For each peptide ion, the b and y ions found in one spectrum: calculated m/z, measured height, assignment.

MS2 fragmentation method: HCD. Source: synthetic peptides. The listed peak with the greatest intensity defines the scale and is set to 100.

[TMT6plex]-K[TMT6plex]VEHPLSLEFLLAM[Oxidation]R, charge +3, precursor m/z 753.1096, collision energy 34
175.119 12 y1
294.218 4 b1++
343.752 5 b2++
393.191 3 y3
408.273 56 b3++
476.803 100 b4++
506.276 4 y4
525.329 21 b5++
581.871 33 b6++
587.428 6 b1
619.360 4 y5
625.387 13 b7++
653.365 5 y11++
681.929 8 b8++
686.497 4 b2
746.450 29 b9++
766.428 7 y6
815.539 18 b3
819.985 16 b10++
876.527 10 b11++
895.471 5 y7
933.069 4 b12++
952.598 21 b4
1008.555 3 y8
1042.105 2 b14++
1095.587 7 y9
1208.671 2 y10
1305.724 5 y11

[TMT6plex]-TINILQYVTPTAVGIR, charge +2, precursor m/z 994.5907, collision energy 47
175.119 43 y1
288.203 5 y2
331.218 95 b1
345.224 9 y3
444.302 49 b2
515.330 8 y5
558.345 100 b3
616.378 2 y6
671.429 41 b4
713.430 12 y7
784.513 20 b5
814.478 4 y8
912.572 15 b6
913.547 8 y9
1075.635 3 b7
1076.610 5 y10
1204.668 2 y11
1317.753 3 y12

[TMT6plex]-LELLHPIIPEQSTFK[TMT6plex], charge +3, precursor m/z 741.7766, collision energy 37
343.254 3 b1
376.276 21 y1
418.266 91 b5++
466.792 23 b6++
472.297 14 b2
523.344 57 y2
533.293 11 y7++
579.876 10 b8++
585.381 37 b3
589.835 4 y8++
624.392 16 y3
698.465 100 b4
711.424 23 y4
835.524 49 b5
839.482 15 y5
932.577 2 b6
968.525 8 y6
1045.661 5 b7
1065.578 73 y7
1158.745 3 b8
1178.662 8 y8
1388.799 2 y10

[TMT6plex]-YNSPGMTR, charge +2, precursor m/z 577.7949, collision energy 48
175.119 100 y1
276.167 17 y2
393.234 36 b1
464.229 4 y4
507.276 41 b2
561.281 32 y5
594.308 53 b3
648.313 9 y6
748.383 56 b5
762.356 18 y7
879.423 7 b6

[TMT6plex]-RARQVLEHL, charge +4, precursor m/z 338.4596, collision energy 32
132.102 35 y1
193.639 6 b1++
205.141 4 b3+++
247.828 24 b4+++
269.161 21 y2
280.850 28 b5+++
305.682 2 y5++
307.208 19 b3++
318.545 34 b6+++
361.559 100 b7+++
371.238 16 b4++
398.203 5 y3
420.772 44 b5++
457.308 2 b2
477.314 45 b6++
511.287 5 y4
541.835 95 b7++
613.410 2 b3